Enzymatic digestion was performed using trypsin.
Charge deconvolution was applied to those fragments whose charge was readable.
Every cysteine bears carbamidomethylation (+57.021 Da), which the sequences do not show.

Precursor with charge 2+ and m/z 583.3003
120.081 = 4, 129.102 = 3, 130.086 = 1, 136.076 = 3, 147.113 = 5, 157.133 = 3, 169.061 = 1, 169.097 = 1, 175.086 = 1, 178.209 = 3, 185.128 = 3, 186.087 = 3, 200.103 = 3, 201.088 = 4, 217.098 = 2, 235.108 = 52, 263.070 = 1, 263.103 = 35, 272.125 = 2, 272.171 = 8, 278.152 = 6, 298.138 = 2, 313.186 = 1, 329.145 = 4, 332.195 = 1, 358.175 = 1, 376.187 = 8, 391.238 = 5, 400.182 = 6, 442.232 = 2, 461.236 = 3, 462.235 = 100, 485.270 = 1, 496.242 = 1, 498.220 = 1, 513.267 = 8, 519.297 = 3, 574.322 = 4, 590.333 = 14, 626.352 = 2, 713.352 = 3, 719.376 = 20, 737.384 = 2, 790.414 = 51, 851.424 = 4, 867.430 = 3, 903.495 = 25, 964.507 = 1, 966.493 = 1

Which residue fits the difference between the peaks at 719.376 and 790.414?
The difference is 71.038, which corresponds to alanine (A), residue mass 71.037.

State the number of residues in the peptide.
Peptide length = 10 residues.

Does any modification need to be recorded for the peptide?
No modification to report.

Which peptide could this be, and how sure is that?
DFLAEAQIMK
Estimated probability: 99%

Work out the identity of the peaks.
Imm-F at 120.081, y1-H2O at 129.102, y1-NH3 at 130.086, y1 at 147.113, internal-LA-CO at 157.133, internal-LA at 185.128, internal-AQ at 200.103, internal-AE at 201.088, a2 at 235.108, b2 at 263.103, internal-AEA at 272.125, y2 at 278.152, internal-AQI at 313.186, internal-EAQ at 329.145, internal-FLA at 332.195, b3-H2O at 358.175, b3 at 376.187, y3 at 391.238, internal-AEAQ at 400.182, internal-EAQI at 442.232, internal-FLAE at 461.236, y4 at 519.297, y5 at 590.333, y6 at 719.376, y7 at 790.414, y8 at 903.495